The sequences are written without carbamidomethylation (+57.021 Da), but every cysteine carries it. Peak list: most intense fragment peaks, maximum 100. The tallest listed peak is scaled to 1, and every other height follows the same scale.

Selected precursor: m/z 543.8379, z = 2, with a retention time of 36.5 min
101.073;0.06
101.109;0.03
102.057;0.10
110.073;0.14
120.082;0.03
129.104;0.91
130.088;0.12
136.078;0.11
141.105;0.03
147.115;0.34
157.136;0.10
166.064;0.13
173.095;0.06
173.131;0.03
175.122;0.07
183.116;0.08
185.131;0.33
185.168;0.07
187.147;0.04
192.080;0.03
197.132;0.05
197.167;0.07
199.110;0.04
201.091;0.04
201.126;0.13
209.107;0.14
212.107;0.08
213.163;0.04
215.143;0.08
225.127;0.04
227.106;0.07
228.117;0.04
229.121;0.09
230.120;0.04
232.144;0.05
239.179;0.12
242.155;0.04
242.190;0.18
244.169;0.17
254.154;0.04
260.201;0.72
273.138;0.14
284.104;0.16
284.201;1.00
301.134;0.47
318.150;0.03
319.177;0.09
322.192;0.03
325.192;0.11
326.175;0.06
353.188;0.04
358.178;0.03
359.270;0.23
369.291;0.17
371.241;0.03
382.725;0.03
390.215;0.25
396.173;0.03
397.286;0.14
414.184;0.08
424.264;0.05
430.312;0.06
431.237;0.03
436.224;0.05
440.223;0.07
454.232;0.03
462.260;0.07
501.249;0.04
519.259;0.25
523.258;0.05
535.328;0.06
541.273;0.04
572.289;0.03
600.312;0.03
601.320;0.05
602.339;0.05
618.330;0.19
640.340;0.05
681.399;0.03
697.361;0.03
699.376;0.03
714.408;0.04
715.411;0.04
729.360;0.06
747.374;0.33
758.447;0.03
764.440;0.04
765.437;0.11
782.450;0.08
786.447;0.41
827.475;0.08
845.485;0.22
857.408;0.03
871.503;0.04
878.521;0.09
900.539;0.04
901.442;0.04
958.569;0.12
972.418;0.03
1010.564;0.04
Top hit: KLSGVNVEIK [99%]
Modified residues: none; Monoisotopic mass: 1085.6445 Da; Intensity explained: 26%; Protein: Peptide ABC transporter substrate-binding protein (CNY62_04355, A0A1D2LU74); Location: 422-431; Taxon: Brochothrix thermosphacta; Residues whose order the peaks leave open: G4-E8
Fragment matches:
- 147.12: y1
- 260.20: y2
- 758.45: y7
- 845.49: y8
- 958.57: y9
- 242.19: b2
- 827.48: b8
- 129.10: y1-H2O
- 130.09: y1-NH3
- 681.40: b7-NH3
- 101.11: a1
- 535.33: p-NH3++
- 102.06: immonium E

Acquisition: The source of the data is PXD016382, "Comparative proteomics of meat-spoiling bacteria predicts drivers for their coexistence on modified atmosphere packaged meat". The sample: material: bacterial cells; medium: meat simulation medium; time: exponential growth phase. enzyme=trypsin. The spectra come from Q Exactive HF-X, and fragmentation was by HCD.